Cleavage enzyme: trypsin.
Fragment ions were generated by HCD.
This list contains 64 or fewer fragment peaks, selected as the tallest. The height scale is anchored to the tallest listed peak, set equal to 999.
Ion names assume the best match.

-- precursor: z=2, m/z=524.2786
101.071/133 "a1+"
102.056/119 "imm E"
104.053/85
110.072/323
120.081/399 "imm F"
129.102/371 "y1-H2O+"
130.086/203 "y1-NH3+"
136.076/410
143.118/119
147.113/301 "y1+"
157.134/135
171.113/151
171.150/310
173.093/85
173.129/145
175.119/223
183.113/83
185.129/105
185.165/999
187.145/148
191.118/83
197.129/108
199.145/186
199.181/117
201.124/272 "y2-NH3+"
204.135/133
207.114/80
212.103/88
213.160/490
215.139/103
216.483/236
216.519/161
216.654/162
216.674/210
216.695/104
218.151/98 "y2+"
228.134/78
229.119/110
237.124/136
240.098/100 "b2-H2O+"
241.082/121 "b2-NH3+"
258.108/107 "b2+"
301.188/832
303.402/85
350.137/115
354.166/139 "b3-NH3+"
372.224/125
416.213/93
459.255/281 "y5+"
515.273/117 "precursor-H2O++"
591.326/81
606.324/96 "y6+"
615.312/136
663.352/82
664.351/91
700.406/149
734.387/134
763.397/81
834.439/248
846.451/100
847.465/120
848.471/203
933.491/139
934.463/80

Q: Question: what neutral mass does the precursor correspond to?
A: The expression (m/z − 1.00728) × 2 evaluates to 1046.543 Da.

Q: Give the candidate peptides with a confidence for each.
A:
- QELAFPGSAK, 0.99

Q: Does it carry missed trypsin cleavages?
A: Zero.

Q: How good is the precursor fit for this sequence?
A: A theoretical m/z of 524.2771 puts the error at +2.8 ppm.